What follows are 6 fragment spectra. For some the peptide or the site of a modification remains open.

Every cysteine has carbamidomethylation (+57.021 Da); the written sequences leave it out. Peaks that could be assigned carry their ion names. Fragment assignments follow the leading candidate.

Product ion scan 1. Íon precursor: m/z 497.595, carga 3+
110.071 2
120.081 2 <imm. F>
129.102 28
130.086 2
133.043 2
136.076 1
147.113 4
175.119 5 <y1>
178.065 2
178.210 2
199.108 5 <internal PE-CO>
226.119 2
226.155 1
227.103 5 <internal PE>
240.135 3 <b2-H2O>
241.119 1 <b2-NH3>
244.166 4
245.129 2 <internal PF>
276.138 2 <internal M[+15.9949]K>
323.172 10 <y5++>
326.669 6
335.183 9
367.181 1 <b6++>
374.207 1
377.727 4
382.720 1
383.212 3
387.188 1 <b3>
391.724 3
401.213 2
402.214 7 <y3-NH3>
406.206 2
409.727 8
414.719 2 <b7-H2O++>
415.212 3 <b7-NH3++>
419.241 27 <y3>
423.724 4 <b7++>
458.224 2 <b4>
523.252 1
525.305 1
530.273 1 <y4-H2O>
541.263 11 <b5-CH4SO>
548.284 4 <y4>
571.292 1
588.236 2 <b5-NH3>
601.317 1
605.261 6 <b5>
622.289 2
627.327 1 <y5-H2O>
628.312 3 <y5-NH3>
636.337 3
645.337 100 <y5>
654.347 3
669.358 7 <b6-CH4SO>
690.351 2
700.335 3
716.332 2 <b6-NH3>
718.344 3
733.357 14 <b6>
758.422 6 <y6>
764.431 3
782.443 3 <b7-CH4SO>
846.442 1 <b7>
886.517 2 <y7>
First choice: KEEAM[+15.9949]KIPEPFR
P(correct): 0.99

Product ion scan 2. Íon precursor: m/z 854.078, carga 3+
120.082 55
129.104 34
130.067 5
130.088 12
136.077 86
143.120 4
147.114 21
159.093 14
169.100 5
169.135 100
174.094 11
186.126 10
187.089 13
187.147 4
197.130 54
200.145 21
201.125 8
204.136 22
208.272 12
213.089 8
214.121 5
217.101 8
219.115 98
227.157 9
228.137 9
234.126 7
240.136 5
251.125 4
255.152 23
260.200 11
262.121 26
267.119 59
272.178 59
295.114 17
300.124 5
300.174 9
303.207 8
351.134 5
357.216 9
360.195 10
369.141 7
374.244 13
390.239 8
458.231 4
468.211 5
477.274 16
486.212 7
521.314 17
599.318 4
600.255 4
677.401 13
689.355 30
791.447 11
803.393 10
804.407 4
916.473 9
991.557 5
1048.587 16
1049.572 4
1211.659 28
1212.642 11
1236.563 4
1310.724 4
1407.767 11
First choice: not identified

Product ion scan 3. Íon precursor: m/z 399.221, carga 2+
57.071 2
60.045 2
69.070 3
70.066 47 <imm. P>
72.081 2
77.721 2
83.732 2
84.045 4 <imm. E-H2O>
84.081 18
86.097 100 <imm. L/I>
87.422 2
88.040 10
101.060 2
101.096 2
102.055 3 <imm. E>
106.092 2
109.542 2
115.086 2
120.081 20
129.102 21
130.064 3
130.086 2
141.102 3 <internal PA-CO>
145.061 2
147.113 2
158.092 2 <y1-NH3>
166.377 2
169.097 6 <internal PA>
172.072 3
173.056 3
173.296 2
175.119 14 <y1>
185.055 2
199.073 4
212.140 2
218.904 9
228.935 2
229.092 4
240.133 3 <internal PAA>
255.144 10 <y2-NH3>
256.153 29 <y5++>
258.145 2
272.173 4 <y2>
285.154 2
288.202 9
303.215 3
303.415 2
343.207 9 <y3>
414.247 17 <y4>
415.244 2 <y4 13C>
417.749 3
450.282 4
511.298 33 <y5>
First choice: [+42.0106]-EIPAAPR selected as M+2
P(correct): 0.90

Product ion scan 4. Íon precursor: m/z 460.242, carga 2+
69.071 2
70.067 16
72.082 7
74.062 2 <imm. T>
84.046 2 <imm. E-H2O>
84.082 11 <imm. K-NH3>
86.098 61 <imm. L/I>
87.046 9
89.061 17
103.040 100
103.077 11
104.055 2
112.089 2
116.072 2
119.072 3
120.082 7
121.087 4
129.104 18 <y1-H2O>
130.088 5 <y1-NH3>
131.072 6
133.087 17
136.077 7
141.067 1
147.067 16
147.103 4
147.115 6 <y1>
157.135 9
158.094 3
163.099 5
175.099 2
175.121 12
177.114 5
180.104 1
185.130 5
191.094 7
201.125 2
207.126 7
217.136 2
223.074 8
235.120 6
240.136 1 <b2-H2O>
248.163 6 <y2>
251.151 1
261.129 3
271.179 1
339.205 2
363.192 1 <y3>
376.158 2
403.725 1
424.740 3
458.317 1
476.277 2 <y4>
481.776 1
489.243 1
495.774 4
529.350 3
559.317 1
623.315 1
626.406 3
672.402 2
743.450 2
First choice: KEAN[+0.9840]LN[+0.9840]TK
P(correct): 0.90
Also possible: KEANLN[+0.9840]TK selected as M+1 [0.05]

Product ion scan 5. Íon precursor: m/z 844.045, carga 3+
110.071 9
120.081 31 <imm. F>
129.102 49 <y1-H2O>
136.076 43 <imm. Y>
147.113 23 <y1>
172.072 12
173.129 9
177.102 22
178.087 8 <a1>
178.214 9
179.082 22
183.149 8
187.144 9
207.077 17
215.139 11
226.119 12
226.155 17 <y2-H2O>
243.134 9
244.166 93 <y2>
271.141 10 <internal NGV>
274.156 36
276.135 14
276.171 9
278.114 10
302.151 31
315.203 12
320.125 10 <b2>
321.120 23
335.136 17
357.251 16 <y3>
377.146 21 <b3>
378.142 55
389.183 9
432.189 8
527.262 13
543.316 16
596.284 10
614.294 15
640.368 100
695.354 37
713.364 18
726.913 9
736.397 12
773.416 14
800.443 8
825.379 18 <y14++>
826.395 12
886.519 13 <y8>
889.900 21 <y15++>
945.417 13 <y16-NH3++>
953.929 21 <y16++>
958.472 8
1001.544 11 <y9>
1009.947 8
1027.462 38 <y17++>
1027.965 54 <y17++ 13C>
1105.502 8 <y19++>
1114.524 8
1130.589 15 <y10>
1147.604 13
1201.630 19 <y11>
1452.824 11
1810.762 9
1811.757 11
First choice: [+42.0106]-YNGVFQECCQAEDKGACLLPK selected as M+1
P(correct): 0.90
Also possible: [+42.0106]-YN[+0.9840]GVFQECCQAEDKGACLLPK [0.05]

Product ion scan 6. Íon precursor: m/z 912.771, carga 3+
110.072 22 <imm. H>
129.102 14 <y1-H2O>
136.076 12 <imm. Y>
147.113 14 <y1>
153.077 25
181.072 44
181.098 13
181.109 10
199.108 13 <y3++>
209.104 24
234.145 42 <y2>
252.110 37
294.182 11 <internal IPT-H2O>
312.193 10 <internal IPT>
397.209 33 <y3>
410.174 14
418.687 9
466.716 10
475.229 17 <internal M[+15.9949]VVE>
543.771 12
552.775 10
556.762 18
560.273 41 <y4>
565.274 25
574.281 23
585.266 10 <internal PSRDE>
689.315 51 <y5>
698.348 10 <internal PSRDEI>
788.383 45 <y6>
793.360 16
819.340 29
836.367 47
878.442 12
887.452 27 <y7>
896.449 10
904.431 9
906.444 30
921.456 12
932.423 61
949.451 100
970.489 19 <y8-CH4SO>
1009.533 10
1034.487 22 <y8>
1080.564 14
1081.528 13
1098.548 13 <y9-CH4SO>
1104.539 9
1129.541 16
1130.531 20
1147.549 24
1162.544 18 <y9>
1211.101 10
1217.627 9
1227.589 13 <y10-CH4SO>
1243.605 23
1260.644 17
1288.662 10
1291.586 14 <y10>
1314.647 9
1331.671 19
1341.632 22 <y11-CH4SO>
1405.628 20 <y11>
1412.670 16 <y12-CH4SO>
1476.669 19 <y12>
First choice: [+42.0106]-HAPSRDEIPTLANEQM[+15.9949]VVEYYSK selected as M+1
P(correct): 0.95

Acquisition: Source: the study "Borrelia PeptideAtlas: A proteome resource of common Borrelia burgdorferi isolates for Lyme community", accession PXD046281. Sample species: Borreliella burgdorferi. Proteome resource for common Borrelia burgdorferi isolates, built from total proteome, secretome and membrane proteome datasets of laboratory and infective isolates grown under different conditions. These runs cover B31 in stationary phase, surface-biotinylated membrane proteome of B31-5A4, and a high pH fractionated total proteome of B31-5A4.